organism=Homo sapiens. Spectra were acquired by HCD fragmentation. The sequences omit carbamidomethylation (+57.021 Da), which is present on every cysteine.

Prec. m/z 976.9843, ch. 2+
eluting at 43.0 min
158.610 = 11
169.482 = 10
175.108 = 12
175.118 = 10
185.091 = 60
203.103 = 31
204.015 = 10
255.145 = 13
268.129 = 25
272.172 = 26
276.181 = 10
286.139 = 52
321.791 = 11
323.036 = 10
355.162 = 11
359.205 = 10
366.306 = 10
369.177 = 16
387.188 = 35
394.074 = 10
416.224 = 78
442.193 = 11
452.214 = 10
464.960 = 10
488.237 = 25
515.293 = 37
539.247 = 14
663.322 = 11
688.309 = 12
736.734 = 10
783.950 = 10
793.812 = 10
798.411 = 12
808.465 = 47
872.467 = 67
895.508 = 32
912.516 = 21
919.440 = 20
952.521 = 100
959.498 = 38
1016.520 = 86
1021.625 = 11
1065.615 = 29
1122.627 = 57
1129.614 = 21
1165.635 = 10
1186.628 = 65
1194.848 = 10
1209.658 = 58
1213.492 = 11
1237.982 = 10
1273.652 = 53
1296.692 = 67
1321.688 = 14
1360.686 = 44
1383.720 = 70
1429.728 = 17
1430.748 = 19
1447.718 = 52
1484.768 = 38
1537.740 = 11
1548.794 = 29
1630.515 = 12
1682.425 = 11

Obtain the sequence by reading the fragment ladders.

The precursor's neutral mass is 1951.954 Da, given m/z 976.9843 and charge 2+.

The y series is read from the C-terminus and starts from water plus a proton (19.018):
y1 175.118: +156.100 = R
y2 272.172: +97.054 = P
y3 359.205: +87.033 = S
y4 416.224: +57.019 = G
y5 515.293: +99.069 = V
y(n) 872.467: +357.174 = a gap, left open
y(n) 959.498: +87.031 = S
y(n) 1016.520: +57.022 = G
y(n) 1129.614: +113.094 = L/I
y(n) 1186.628: +57.014 = G
y(n) 1273.652: +87.024 = S
y(n) 1360.686: +87.034 = S
y(n) 1447.718: +87.032 = S
Step from the last y ion to MH+: 505.24 = a gap, left open

b-ion series, N-terminus onward, starting at 1.007 (a proton):
b2 203.103: +202.096 = perhaps A + M, or T + T (order unknown)
b(n) 1537.740: +1334.637 = a gap, left open

The complement of y 1447.718 lies 303.15 from b 203.103: perhaps M(+15.99) + R (order unknown)

So far the sequence reads (202.096 Da)(303.15 Da)SSSGLGS(357.174 Da)VGSPR, with masses in place of the unread parts. Any L could be I.

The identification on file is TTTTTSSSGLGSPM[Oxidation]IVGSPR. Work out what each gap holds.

202.096: TT, 202.095 by calculation
303.15: TTT, 303.143 by calculation
357.174: PM[Oxidation]I, 357.172 by calculation
The peptide's calculated mass is 1951.952 Da.

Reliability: 99%
Ion assignments:
175.118	y1 +R
272.172	y2 +P
359.205	y3 +S
416.224	y4 +G
515.293	y5 +V
872.467	y8 +PM[Oxidation]I
959.498	y9 +S
1016.520	y10 +G
1129.614	y11 +L
1186.628	y12 +G
1273.652	y13 +S
1360.686	y14 +S
1447.718	y15 +S
203.103	b2 +TT
1537.740	b16
255.145	y2-NH3
808.465	y8-CH4SO
952.521	y10-CH4SO
1122.627	y12-CH4SO
1209.658	y13-CH4SO
1296.692	y14-CH4SO
1383.720	y15-CH4SO
1484.768	y16-CH4SO
185.091	b2-H2O
286.139	b3-H2O
387.188	b4-H2O
488.237	b5-H2O
919.440	b10-H2O
175.108	a2